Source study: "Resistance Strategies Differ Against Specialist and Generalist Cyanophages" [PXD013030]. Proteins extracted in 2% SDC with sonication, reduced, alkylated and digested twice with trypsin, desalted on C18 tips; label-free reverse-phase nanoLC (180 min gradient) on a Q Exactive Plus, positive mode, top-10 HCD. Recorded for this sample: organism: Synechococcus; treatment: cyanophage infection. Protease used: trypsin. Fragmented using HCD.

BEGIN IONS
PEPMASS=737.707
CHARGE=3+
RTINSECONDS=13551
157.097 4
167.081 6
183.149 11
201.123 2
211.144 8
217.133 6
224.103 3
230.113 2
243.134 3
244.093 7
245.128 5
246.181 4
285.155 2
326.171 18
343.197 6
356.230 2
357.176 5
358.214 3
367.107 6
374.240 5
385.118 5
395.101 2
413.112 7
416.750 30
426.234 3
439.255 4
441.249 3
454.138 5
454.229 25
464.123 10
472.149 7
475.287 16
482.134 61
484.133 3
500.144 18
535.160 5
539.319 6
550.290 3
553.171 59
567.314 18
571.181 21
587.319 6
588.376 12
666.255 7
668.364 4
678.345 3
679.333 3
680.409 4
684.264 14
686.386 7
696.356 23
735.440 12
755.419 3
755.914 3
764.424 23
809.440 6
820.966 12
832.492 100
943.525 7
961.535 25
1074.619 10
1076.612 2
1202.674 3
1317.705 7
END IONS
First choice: C[+39.9949]DGPSALPLDQLEPFLTQVK
ID confidence: medium
Neutral mass: 2210.099 Da
Fragment assignments:
832.492  y7
482.134  b5-18
553.171  b6-18
416.750  y7^2+
454.229  internal PLDQ
961.535  y8
764.424  y13^2+
696.356  internal PLDQLE
571.181  b6
500.144  b5
326.171  internal PLD
567.314  internal PLDQL
475.287  y4
684.264  b7
588.376  y5
820.966  y14^2+
735.440  y6
183.149  internal LP-28
1074.619  y9
211.144  internal LP
244.093  internal DQ
472.149  a5
1317.705  y11
686.386  internal PFLTQV
943.525  y8-18
413.112  b4
666.255  b7-18
343.197  internal LTQ
217.133  internal PF-28
587.319  internal PFLTQ
245.128  internal PF
374.240  y3
385.118  a4
357.176  internal LDQ
439.255  internal LPLD
246.181  y2
243.134  internal LE
358.214  internal PFL
755.914  y13-17^2+
1202.674  y10
755.419  y13-18^2+
395.101  b4-18
230.113  internal TQ
356.230  y3-18